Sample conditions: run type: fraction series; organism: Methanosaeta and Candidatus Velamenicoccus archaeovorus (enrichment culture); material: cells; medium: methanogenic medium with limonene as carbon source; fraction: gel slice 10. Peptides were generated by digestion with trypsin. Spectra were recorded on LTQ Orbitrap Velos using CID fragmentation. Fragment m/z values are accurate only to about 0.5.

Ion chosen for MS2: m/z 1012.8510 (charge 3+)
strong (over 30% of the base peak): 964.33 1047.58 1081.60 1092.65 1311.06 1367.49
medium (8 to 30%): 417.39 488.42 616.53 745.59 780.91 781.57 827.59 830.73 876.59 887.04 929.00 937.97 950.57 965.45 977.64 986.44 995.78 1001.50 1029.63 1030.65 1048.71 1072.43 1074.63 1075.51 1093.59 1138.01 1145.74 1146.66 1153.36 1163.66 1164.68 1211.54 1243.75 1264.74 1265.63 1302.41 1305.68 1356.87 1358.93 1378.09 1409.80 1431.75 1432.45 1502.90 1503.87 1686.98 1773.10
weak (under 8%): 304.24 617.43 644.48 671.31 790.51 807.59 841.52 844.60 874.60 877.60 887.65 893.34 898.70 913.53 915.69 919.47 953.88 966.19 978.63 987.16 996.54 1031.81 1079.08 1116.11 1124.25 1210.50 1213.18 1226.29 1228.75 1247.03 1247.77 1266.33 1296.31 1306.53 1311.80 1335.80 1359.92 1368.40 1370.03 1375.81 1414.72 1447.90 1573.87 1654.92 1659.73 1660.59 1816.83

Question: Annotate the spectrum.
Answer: 304.24 y2 +ER, 417.39 y3 +I, 488.42 y4 +A, 616.53 y5 +Q, 745.59 y6 +E, 876.59 y7 +M, 977.64 y8 +T, 1092.65 y9 +D, 1163.66 y10 +A, 1264.74 y11 +T, 995.78 y18++, 1124.25 y21++ +TGV, 790.51 b8, 1047.58 b11 +TGV, 1243.75 b13 +PV, 1356.87 b14 +I, 780.91 b16++ +FG, 830.73 b17++ +V, 1773.10 b18 +I, 887.04 b18++, 1211.54 b24++, 1311.06 b26++ +QA, 1367.49 b27++ +I, 1431.75 b28++ +E, 1074.63 y9-H2O, 1145.74 y10-H2O, 1247.77 y11-NH3, 1296.31 y24-H2O++, 644.48 b7-H2O, 874.60 b9-NH3, 1029.63 b11-H2O, 964.33 b20-H2O++, 1072.43 b22-H2O++, 1138.01 b23-H2O++, 1266.33 b25-H2O++, 1146.66 y10-NH3 or b23++, 617.43 y5 isotope, 877.60 y7 isotope, 978.63 y8 isotope, 1048.71 b11 isotope, 1075.51 y9-H2O isotope, 1093.59 y9 isotope, 1164.68 y10 isotope, 1265.63 y11 isotope

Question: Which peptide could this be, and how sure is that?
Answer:
#1 GIASVSM[Oxidation]QTGVPVIFGVITADTMEQAIER: 0.99

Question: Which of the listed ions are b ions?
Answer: b8, b11, b13, b14, b16, b17, b18, b24, b26, b27 and b28.

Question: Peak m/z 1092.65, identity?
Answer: At m/z 1092.65: y9, corresponding to the last 9 residues (DTMEQAIER), charge 1+.